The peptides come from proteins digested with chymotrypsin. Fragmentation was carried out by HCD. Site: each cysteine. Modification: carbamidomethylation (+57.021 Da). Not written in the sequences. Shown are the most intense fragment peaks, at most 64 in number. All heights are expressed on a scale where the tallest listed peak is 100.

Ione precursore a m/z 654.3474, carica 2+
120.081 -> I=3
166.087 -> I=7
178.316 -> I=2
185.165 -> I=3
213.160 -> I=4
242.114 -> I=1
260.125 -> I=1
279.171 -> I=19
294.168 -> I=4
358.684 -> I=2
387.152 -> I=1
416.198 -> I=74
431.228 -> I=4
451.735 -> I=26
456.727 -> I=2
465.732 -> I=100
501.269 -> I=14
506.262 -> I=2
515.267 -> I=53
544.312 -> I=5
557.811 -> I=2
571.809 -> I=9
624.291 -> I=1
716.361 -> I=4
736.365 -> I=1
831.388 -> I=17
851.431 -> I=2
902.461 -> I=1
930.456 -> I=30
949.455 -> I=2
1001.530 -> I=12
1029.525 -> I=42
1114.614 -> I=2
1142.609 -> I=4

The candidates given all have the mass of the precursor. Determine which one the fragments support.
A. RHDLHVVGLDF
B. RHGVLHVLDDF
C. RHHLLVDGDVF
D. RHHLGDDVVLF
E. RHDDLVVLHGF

Candidate D: RHHLGDDVVLF. Matched b and y ions stand at 4 for A, 4 for B, 6 for C, 15 for D and 5 for E.

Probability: 99%
Fragment ions: 166.087 -> y1 +F; 279.171 -> y2 +L; 294.168 -> b2 +RH; 431.228 -> b3 +H; 544.312 -> b4 +L; 716.361 -> b6 +GD; 358.684 -> b6^2+; 831.388 -> b7 +D; 416.198 -> b7^2+; 930.456 -> b8 +V; 465.732 -> b8^2+; 1029.525 -> b9 +V; 515.267 -> b9^2+; 1142.609 -> b10 +L; 571.809 -> b10^2+; 456.727 -> b8-H2O^2+; 506.262 -> b9-H2O^2+; 902.461 -> a8; 1001.530 -> a9; 1114.614 -> a10; 185.165 -> internal VL-CO; 213.160 -> internal VL; 387.152 -> internal GDDV; 120.081 -> immonium F